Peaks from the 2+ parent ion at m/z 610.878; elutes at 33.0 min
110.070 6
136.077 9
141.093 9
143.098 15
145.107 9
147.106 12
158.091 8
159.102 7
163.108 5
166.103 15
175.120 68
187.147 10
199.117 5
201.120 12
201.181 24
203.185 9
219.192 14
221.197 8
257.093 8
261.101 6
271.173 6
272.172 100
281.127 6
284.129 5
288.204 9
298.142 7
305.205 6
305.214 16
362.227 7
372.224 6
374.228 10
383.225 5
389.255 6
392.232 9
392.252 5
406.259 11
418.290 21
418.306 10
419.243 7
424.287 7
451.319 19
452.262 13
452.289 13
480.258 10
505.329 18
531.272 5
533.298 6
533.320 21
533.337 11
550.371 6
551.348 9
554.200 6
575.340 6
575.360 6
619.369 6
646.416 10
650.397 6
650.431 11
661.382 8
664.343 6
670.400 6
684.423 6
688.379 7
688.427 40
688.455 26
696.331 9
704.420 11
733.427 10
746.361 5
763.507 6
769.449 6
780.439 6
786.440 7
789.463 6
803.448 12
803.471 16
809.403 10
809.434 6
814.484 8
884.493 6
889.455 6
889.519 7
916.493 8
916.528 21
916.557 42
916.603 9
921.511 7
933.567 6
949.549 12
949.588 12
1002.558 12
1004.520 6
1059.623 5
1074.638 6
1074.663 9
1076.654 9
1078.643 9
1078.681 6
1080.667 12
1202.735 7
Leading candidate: [iTRAQ8plex]-LDLSVTIR
P(correct): 0.90
Could also be: [iTRAQ8plex]-IDISTVLR [0.10]
Another sequence also explains some of the peaks.
Theoretical neutral mass: 1219.7443 Da
Cleavages seen: 7 of 7
Protein's organism: Felis catus
Measured neutral mass: 1219.741 Da
Residues whose order the peaks leave open: none
Ions assigned under the best match: 158.091 (y1-NH3); 175.120 (y1); 271.173 (y2-NH3); 288.204 (y2); 305.214 (intact tag); 372.224 (y3-NH3); 389.255 (y3); 418.290 (b1); 505.329 (a2); 533.320 (b2); 575.360 (y5); 646.416 (b3); 688.427 (y6); 733.427 (b4); 786.440 (y7-NH3); 803.471 (y7); 814.484 (b5-H2O); 933.567 (b6)

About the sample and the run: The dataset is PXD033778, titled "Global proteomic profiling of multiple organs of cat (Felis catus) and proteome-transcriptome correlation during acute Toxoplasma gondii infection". The sample material stems from Felis catus. Experimental condition: time: 7 days post-infection. The protease used was trypsin. The instrument in this experiment was TripleTOF 5600.